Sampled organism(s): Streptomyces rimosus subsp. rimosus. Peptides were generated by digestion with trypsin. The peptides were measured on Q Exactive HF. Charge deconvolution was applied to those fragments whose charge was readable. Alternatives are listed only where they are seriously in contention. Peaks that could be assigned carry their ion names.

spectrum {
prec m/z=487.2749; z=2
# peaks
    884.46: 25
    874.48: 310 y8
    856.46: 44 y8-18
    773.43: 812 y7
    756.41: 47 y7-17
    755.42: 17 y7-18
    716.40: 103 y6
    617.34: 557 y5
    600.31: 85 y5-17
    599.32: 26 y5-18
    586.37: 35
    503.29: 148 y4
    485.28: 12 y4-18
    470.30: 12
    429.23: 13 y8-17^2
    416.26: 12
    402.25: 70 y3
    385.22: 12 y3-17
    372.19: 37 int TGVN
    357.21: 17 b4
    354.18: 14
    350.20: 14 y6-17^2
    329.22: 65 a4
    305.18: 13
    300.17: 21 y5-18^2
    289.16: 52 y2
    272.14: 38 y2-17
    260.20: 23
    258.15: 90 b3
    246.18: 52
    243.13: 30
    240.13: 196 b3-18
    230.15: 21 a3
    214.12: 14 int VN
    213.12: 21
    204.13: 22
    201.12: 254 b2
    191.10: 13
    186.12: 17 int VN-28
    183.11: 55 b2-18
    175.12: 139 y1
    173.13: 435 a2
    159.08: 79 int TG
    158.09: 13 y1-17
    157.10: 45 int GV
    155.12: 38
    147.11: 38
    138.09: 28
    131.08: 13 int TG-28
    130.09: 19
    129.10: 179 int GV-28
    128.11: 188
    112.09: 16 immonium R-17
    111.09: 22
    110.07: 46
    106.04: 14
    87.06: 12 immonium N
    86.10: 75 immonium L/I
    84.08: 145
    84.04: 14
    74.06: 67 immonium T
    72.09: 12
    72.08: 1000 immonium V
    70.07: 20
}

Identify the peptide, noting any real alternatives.
VTGVNTINR
P(correct): 0.99

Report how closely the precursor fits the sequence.
The expected m/z is 487.2749, making the error 0.0 ppm.

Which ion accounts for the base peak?
The annotation at m/z 72.08 is immonium V, which stands for the immonium ion of valine.

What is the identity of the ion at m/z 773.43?
That's y7 at m/z 773.43, in other words the last 7 residues (GVNTINR), charge 1+.

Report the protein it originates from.
Large ribosomal subunit protein uL23 (rplW, A0ABY3Z422), residues 61 to 69.